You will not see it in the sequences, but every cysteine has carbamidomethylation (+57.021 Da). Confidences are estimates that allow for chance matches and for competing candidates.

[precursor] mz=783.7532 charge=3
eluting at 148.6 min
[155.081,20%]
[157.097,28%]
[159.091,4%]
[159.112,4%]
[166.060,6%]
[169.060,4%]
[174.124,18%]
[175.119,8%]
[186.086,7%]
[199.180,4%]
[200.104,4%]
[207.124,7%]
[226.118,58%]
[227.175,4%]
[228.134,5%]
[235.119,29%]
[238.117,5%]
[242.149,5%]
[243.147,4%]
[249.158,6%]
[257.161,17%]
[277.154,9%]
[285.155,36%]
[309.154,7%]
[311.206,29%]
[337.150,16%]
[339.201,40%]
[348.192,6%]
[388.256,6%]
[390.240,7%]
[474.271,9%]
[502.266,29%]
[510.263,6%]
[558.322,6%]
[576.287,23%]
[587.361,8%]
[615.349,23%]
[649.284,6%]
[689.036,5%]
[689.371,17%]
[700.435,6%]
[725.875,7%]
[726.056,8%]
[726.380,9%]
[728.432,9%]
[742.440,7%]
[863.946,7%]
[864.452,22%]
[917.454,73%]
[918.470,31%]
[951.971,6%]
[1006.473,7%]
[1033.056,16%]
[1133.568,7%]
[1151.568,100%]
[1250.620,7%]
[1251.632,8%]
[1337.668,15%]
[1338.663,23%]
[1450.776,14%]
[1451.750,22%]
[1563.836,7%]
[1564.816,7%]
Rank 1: VGQPGALYLLSVPHPTSEDLQK (confidence 0.99)
Molecular formula: C106H169N27O33
Explained intensity: 61%
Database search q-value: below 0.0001
Annotation:
[155.081,20%] ?
[157.097,28%] b2
[159.091,4%] ?
[159.112,4%] ?
[166.060,6%] ?
[169.060,4%] ?
[174.124,18%] ?
[175.119,8%] ?
[186.086,7%] ?
[199.180,4%] ?
[200.104,4%] ?
[207.124,7%] ?
[226.118,58%] internal PGA
[227.175,4%] ?
[228.134,5%] ?
[235.119,29%] ?
[238.117,5%] ?
[242.149,5%] internal GAL
[243.147,4%] ?
[249.158,6%] ?
[257.161,17%] a3
[277.154,9%] ?
[285.155,36%] b3
[309.154,7%] ?
[311.206,29%] ?
[337.150,16%] ?
[339.201,40%] internal PGAL
[348.192,6%] internal ALY
[388.256,6%] y3
[390.240,7%] internal LYL
[474.271,9%] ?
[502.266,29%] internal PGALY
[510.263,6%] b6
[558.322,6%] ?
[576.287,23%] y10++
[587.361,8%] ?
[615.349,23%] internal PGALYL
[649.284,6%] ?
[689.036,5%] y19+++
[689.371,17%] ?
[700.435,6%] ?
[725.875,7%] y13++
[726.056,8%] ?
[726.380,9%] y13++ isotope
[728.432,9%] ?
[742.440,7%] ?
[863.946,7%] y15++
[864.452,22%] ?
[917.454,73%] y8
[918.470,31%] ?
[951.971,6%] ?
[1006.473,7%] ?
[1033.056,16%] y19++
[1133.568,7%] y10-H2O
[1151.568,100%] y10
[1250.620,7%] y11
[1251.632,8%] y11 isotope
[1337.668,15%] y12
[1338.663,23%] y12 isotope
[1450.776,14%] y13
[1451.750,22%] ?
[1563.836,7%] y14
[1564.816,7%] ?

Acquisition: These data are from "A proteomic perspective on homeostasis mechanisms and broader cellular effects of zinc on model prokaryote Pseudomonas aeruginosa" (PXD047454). The sample analysed here came from Pseudomonas aeruginosa PAO1. The sample: material: cells; medium: M9 minimal medium; time: 16 h (mid-log phase). Proteins were digested with trypsin. Measurements were performed with Q Exactive as the instrument.